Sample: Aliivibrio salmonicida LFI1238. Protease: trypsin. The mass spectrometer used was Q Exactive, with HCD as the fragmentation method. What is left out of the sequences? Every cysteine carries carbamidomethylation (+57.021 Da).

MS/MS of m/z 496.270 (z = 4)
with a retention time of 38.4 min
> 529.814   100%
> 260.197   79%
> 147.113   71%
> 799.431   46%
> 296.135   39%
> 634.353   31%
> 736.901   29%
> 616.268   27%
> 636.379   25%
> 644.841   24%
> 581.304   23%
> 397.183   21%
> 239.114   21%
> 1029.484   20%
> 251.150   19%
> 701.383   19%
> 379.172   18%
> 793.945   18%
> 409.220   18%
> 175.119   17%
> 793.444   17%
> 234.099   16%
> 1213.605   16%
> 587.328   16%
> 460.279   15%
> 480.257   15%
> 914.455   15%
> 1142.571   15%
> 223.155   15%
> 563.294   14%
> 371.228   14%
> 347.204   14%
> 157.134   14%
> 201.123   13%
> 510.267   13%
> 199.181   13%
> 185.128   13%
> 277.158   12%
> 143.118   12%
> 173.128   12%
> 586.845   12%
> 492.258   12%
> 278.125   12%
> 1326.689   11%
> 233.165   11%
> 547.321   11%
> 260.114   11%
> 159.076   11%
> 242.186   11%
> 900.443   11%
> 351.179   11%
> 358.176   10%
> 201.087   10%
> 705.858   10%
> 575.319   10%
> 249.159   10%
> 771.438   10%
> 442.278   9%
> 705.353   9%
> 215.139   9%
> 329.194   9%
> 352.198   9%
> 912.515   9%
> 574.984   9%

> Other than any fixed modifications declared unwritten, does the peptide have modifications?
No modifications to list.

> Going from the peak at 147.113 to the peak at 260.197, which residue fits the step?
The gap amounts to 113.084; the matching residue is leucine or isoleucine (L/I) at residue mass 113.084.

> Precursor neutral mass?
1981.051 Da = 4 × (m/z − 1.00728).

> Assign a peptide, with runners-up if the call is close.
TGTHLALDDIRESIAELK
Probability: 99%

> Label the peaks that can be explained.
y9^2+ at 529.814 | y2 at 260.197 | y1 at 147.113 | GTH internal at 296.135 | y13^2+ at 736.901 | y11^2+ at 644.841 | b6 at 581.304 | b4 at 397.183 | TH internal at 239.114 | HL internal at 251.150 | y12^2+ at 701.383 | b4-18 at 379.172 | y14^2+ iso1 at 793.945 | GTHL internal at 409.220 | y14^2+ at 793.444 | y10^2+ at 587.328 | y4 at 460.279 | HL-28 internal at 223.155 | b6-18 at 563.294 | y3-18 at 371.228 | LA-28 internal at 157.134 | SI internal at 201.123 | b5 at 510.267 | LA internal at 185.128 | SI-28 internal at 173.128 | b5-18 at 492.258 | GTH-18 internal at 278.125 | b2 at 159.076 | y2-18 at 242.186 | AE internal at 201.087 | b13^2+ iso1 at 705.858 | y15^3+ iso1 at 575.319 | b13^2+ at 705.353 | THL internal at 352.198 | y15^3+ at 574.984